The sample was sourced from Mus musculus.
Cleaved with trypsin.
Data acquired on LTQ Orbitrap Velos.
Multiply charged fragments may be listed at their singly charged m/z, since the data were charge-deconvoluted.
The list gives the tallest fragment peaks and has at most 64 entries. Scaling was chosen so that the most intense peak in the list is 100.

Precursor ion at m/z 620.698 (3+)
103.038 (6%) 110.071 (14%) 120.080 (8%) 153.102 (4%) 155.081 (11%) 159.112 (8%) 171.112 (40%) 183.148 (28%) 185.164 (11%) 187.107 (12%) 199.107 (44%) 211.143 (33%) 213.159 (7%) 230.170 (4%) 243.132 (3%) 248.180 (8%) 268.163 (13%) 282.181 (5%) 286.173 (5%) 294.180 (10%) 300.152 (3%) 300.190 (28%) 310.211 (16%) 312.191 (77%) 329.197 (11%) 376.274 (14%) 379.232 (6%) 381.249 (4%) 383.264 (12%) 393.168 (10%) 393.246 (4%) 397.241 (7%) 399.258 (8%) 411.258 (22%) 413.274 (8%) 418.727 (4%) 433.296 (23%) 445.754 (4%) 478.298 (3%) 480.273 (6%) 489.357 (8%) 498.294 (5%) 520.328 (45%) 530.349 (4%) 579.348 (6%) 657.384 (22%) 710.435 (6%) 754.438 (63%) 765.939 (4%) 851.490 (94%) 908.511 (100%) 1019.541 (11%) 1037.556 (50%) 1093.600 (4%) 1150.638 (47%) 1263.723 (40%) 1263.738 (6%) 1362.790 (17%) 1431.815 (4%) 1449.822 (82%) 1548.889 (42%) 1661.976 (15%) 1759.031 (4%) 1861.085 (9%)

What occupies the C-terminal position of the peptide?
K (lysine).

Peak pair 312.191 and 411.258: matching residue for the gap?
Between the peaks lies a gap of 99.067, matching valine (V), for which the residue mass is 99.068.

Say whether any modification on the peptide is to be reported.
Yes. Modification(s): a TMT 6/10/11-plex tag on K16.

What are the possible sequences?
TPLVSVLLEGPPHSGK[+229.1629]
Est. probability: 99%

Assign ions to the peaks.
| m/z | ion |
|---|---|
| 376.274 | y1 |
| 433.296 | y2 |
| 520.328 | y3 |
| 657.384 | y4 |
| 329.197 | y4++ |
| 754.438 | y5 |
| 851.490 | y6 |
| 908.511 | y7 |
| 1037.556 | y8 |
| 1150.638 | y9 |
| 1263.723 | y10 |
| 1362.790 | y11 |
| 1449.822 | y12 |
| 1548.889 | y13 |
| 1661.976 | y14 |
| 1759.031 | y15 |
| 199.107 | b2 |
| 312.191 | b3 |
| 411.258 | b4 |
| 498.294 | b5 |
| 445.754 | y7-H2O++ |
| 1019.541 | y8-H2O |
| 1431.815 | y12-H2O |
| 765.939 | y13-H2O++ |
| 294.180 | b3-H2O |
| 393.246 | b4-H2O |
| 579.348 | b6-H2O |
| 171.112 | a2 |
| 383.264 | a4 |
| 155.081 | internal GP |
| 159.112 | internal VS-CO |
| 183.148 | internal PL-CO |
| 185.164 | internal LV-CO |
| 187.107 | internal VS |
| 211.143 | internal PL |
| 213.159 | internal LV |
| 243.132 | internal LE |
| 268.163 | internal VSV-H2O |
| 282.181 | internal LVS-H2O |
| 286.173 | internal VSV |
| 300.152 | internal LEG |
| 300.190 | internal LVS |
| 310.211 | internal PLV |
| 397.241 | internal PLVS |
| 399.258 | internal LVSV |
| 413.274 | internal SVLL |
| 110.071 | immonium H |
| 230.170 | whole tag |

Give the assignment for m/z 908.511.
The m/z 908.511 peak is y7, meaning the last 7 residues (GPPHSGK), charge 1+.

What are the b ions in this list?
b2, b3, b4 and b5.

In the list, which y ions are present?
y1, y2, y3, y4, y5, y6, y7, y8, y9, y10, y11, y12, y13, y14 and y15.

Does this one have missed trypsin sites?
Missed sites: 0.